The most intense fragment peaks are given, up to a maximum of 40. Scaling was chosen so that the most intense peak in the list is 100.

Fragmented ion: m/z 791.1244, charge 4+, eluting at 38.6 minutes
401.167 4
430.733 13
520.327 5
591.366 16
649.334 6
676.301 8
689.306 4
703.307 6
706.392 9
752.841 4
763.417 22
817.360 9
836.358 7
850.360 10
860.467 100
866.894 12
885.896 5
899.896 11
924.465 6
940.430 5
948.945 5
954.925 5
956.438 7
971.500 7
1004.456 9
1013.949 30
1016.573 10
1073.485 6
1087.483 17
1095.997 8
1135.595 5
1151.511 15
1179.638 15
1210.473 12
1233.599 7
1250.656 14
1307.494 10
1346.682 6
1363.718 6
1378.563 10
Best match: YM(ox)VFACSDSRVCPSHVLDFQPGDAFVVR
Assignment confidence: 0.85
Modifications: oxidation on M2
Molecular formula: C140H209N37O41S3
Monoisotopic mass: 3160.4569 Da
Intensity explained: 67%
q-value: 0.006
Order not fixed by the main ion series: Y1-C12, P13-H15, F25-R28
Assigned peaks: 430.73 [y8²⁺], 520.33 [y4], 591.37 [y5], 649.33 [int(PSHVLD)], 676.30 [b18³⁺], 706.39 [y6], 763.42 [y7], 850.36 [b15²⁺], 860.47 [y8], 899.90 [b16²⁺], 956.44 [b17²⁺], 971.50 [y9-NH3], 1013.95 [b18²⁺], 1087.48 [b19²⁺], 1135.60 [y10], 1151.51 [b20²⁺], 1233.60 [y11-NH3], 1346.68 [y12-NH3], 1363.72 [y12], 1378.56 [b12]

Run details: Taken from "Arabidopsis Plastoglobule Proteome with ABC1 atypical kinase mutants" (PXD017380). Sample: Arabidopsis thaliana. Recorded for this sample: strain: Col-0; time: 2.5 weeks growth; medium: soil, 16 hour photoperiod. Proteins were cut into peptides with trypsin. For these measurements the instrument was Q Exactive.